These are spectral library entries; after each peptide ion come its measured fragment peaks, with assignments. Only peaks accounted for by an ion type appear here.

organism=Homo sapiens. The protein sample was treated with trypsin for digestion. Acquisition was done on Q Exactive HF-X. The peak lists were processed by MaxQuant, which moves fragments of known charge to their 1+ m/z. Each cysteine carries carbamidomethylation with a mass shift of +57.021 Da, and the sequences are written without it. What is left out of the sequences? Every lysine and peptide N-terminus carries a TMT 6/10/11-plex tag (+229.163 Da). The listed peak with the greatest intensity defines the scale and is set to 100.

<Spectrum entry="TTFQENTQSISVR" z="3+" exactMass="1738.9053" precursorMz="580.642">
<masses>101.071 102.055 120.081 158.092 175.119 230.170 331.218 344.193 361.219 432.266 474.305 551.340 561.335 672.367 679.399 689.394 707.393 790.444 808.440 836.436</masses>
<heights>24 12 45 6 29 100 10 8 23 40 12 14 38 7 7 16 22 8 7 14</heights>
<ion>"immonium Q" "immonium E" "immonium F" "y1-17" "y1" "whole tag" "b1" "y3-17" "y3" "b2" "y4" "a3" "y5" "y6-17" "a4" "y6" "b4" "y7" "a5" "b5"</ion>
</Spectrum>
Confidence: 0.99

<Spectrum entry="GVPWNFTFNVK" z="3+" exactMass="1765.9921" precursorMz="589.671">
<masses>120.081 159.092 221.129 230.170 231.113 234.124 249.124 256.145 262.119 284.139 287.192 301.129 345.156 358.265 363.167 376.276 386.260 398.182 475.345 483.313 572.361 641.398 669.393 719.429 736.457 755.443 783.436 837.505 902.509 930.504 1013.539 1014.526 1031.553</masses>
<heights>87 4 10 31 4 3 5 4 6 11 11 1 4 21 4 69 100 10 28 4 7 22 34 3 22 7 48 12 2 5 3 4 3</heights>
<ion>"immonium F" "immonium W" "internal FT-28" "whole tag" "internal FT-18" "internal NF-28" "internal FT" "internal PW-28" "internal NF" "internal PW" "b1" "internal WN" "internal NFT-18" "a2" "internal NFT" "y1" "b2" "internal PWN" "y2" "b3" "y3-17" "a4" "b4" "y4-17" "y4" "a5" "b5" "y5" "a6" "b6" "b7-18" "b7-17" "b7"</ion>
</Spectrum>
Confidence: 0.99